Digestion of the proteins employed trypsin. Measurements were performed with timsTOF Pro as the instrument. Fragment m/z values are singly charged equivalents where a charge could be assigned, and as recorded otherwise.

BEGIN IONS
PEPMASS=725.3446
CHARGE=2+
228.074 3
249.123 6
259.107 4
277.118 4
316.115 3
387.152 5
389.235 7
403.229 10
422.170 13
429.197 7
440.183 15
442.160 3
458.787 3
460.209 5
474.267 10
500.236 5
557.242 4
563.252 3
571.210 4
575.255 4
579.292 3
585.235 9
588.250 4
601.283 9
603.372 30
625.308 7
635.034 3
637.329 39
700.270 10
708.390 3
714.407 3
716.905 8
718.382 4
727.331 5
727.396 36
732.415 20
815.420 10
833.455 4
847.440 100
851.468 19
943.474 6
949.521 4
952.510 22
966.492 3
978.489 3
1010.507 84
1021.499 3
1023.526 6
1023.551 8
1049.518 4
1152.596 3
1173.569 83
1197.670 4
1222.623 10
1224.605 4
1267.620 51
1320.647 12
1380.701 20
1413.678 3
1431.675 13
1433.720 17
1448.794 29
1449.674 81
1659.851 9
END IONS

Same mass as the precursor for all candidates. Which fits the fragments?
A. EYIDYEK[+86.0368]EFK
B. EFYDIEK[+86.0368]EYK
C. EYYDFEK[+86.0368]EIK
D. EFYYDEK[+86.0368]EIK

D. Count the b and y ions that match: 2 for A, 5 for B, 6 for C and 9 for D.

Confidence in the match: 90%
Labelled peaks:
389.235 y3
603.372 y4
732.415 y5
847.440 y6
1010.507 y7
1173.569 y8
1320.647 y9
277.118 b2
440.183 b3
714.407 y5-H2O
259.107 b2-H2O
422.170 b3-H2O
585.235 b4-H2O
700.270 b5-H2O
249.123 a2
1449.674 precursor
442.160 internal-YYD
588.250 internal-DEK[+86.0368]E